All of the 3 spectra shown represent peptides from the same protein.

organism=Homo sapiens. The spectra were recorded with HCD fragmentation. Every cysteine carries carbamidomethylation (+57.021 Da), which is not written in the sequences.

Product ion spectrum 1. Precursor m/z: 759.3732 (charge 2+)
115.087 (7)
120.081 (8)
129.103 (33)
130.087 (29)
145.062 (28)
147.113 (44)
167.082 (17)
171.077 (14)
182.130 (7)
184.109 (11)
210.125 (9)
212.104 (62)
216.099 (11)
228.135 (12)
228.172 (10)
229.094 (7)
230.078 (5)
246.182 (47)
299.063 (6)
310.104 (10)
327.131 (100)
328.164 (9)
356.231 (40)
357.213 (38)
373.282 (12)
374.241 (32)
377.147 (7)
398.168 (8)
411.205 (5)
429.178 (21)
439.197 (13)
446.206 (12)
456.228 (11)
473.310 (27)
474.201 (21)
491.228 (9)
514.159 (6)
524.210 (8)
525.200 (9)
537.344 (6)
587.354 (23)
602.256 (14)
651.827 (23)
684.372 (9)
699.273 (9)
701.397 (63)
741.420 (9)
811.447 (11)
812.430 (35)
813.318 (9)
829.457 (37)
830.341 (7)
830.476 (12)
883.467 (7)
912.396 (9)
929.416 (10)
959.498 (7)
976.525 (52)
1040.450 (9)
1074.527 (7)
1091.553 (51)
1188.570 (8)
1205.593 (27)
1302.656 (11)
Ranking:
1) SGAPNDFQNNVQVK - near certain
Peaks accounted for: 327.131 = internal PND; 701.397 = y6; 212.104 = internal PN; 976.525 = y8; 1091.553 = y9; 246.182 = y2; 147.113 = y1; 356.231 = y3-H2O; 357.213 = y3-NH3; 829.457 = y7; 812.430 = y7-NH3; 129.103 = y1-H2O; 374.241 = y3; 130.087 = y1-NH3; 145.062 = b2; 1205.593 = y10; 473.310 = y4; 587.354 = y5; 651.827 = y11(2+); 474.201 = internal PNDF; 602.256 = internal PNDFQ; 228.135 = internal VQ; 216.099 = b3; 1302.656 = y11; 184.109 = internal PN-CO; 228.172 = y2-H2O; 525.200 = b6-NH3; 328.164 = internal NNV; 684.372 = y6-NH3; 120.081 = Imm-F; 524.210 = b6-H2O; 1188.570 = y10-NH3; 398.168 = internal APND; 377.147 = internal NDF; 229.094 = internal NN; 959.498 = y8-NH3; 1074.527 = y9-NH3; 230.078 = internal ND

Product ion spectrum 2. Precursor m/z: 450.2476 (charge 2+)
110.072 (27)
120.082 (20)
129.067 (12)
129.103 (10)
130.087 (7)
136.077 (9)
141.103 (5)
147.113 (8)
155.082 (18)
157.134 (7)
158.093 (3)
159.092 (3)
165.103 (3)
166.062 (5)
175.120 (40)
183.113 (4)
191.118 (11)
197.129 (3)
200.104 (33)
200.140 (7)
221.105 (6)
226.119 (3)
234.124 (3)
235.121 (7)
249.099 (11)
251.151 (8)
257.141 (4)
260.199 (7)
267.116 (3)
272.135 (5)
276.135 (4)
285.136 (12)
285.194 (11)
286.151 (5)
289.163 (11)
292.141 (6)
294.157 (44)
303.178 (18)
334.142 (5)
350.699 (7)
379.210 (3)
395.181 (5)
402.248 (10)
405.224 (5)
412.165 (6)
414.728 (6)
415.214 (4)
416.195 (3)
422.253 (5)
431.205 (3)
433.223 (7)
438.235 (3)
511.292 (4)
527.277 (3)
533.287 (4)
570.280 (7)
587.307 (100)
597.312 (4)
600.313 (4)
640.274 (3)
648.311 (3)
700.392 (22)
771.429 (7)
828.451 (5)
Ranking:
1) AGAIHFQR - near certain
Peaks accounted for: 587.307 = y4; 294.157 = y4(2+); 175.120 = y1; 200.104 = b3; 110.072 = Imm-H; 700.392 = y5; 120.082 = Imm-F; 303.178 = y2; 285.136 = internal HF; 129.067 = b2; 251.151 = internal IH; 771.429 = y6; 570.280 = y4-NH3; 433.223 = y3-NH3; 350.699 = y5(2+); 414.728 = y7(2+); 286.151 = y2-NH3; 828.451 = y7; 276.135 = internal FQ; 597.312 = b6; 257.141 = internal HF-CO; 379.210 = internal GAIH; 158.093 = y1-NH3

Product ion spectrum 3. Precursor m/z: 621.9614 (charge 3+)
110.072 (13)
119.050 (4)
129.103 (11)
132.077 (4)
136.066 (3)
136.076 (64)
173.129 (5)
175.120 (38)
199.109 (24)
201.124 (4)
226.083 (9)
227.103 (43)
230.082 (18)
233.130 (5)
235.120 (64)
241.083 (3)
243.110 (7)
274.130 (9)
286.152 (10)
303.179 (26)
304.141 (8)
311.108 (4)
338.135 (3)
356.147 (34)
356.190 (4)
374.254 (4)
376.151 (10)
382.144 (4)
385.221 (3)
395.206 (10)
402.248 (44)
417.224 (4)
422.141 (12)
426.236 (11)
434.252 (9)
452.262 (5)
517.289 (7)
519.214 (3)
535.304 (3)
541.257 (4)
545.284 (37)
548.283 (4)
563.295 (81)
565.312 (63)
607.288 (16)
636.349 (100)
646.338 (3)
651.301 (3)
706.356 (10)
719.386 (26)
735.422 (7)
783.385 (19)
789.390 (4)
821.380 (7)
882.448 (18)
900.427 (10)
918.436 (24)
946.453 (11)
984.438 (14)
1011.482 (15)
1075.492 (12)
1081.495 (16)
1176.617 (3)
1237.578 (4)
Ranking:
1) HPSLQPEEYM(+15.99)AYVQR - near certain
Peaks accounted for: 636.349 = y5; 563.295 = b5; 235.120 = b2; 136.076 = Imm-Y; 565.312 = y4; 402.248 = y3; 227.103 = internal PE; 175.120 = y1; 545.284 = b5-H2O; 356.147 = internal PEE; 719.386 = y6-CH4SO; 303.179 = y2; 918.436 = b8; 199.109 = internal PE-CO; 783.385 = y6; 882.448 = y7-CH4SO; 1081.495 = b9; 110.072 = Imm-H; 1075.492 = y8; 426.236 = internal PSLQ; 946.453 = y7; 286.152 = y2-NH3; 900.427 = b8-H2O; 304.141 = b3-H2O; 173.129 = internal SL-CO; 789.390 = b7; 541.257 = b9(2+); 417.224 = b4-H2O; 311.108 = internal YM(+15.99); 382.144 = internal YM(+15.99)A; 548.283 = y4-NH3; 201.124 = internal SL; 519.214 = internal PEEY; 535.304 = a5; 385.221 = y3-NH3; 651.301 = y10(2+); 338.135 = internal PEE-H2O

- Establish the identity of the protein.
  Protein OS-9 (OS9, Q13438).

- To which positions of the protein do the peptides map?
  AGAIHFQR (77-84), HPSLQPEEYMAYVQR (247-261), SGAPNDFQNNVQVK (344-357).

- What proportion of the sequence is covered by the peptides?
  They account for 37 of the protein's 667 residues (6%).